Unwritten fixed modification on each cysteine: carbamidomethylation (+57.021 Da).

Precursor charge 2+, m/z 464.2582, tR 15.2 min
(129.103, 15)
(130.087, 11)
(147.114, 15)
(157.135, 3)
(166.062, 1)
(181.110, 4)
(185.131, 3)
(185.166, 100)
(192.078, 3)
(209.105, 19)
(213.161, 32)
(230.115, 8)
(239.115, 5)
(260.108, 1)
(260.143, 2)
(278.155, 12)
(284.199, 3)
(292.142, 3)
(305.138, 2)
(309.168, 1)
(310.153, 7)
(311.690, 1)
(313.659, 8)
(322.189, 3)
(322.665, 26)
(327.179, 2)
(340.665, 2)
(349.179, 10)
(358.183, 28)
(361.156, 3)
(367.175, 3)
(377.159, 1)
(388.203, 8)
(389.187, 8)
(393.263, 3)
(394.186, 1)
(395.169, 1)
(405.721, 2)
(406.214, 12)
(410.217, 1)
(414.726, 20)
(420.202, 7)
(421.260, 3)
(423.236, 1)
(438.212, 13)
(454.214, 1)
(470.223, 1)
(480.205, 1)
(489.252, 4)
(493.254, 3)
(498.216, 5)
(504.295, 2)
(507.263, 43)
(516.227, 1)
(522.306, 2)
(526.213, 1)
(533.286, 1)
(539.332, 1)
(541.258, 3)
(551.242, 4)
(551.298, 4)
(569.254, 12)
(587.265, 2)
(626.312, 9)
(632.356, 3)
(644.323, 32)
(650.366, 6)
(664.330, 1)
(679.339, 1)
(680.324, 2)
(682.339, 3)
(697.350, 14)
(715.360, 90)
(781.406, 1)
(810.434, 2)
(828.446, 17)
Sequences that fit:
1) VIAHTQMK (0.99)
Theoretical neutral mass: 926.5008 Da | Backbone bonds with an ion: 7 of 7 | Neutral mass: 926.502 Da
Interpreted peaks:
y1-H2O	129.103
y1-NH3	130.087
y1	147.114
int(IA-CO)	157.135
int(AH-CO)	181.110
int(IA)	185.131
a2	185.166
int(AH)	209.105
b2	213.161
int(TQ)	230.115
int(HT)	239.115
int(QM)	260.108
y2-H2O	260.143
y2	278.155
b3	284.199
int(AHT-H2O)	292.142
int(AHT)	310.153
y5-H2O^2+	313.659
int(IAH)	322.189
y5^2+	322.665
y6-H2O^2+	349.179
y6^2+	358.183
int(TQM)	361.156
int(HTQ)	367.175
y3-H2O	388.203
y3-NH3	389.187
a4	393.263
y7-H2O^2+	405.721
y3	406.214
y7^2+	414.726
b4	421.260
int(IAHT)	423.236
int(AHTQ)	438.212
y4-H2O	489.252
int(HTQM)	498.216
b5-H2O	504.295
y4	507.263
b5	522.306
y5-H2O	626.312
b6-H2O	632.356
y5	644.323
b6	650.366
y6-H2O	697.350
y6	715.360
b7	781.406
y7-H2O	810.434
y7	828.446

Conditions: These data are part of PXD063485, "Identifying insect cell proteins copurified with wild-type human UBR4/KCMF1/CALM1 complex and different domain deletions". Derived from Trichoplusia ni. Recorded for this sample: strain: High Five cells; material: purified recombinant human UBR4/KCMF1/CALM1 complex with copurified insect proteins; extract: HisTrap affinity and size-exclusion purification. For digestion, trypsin was used. These are HCD spectra acquired on Orbitrap Exploris 480.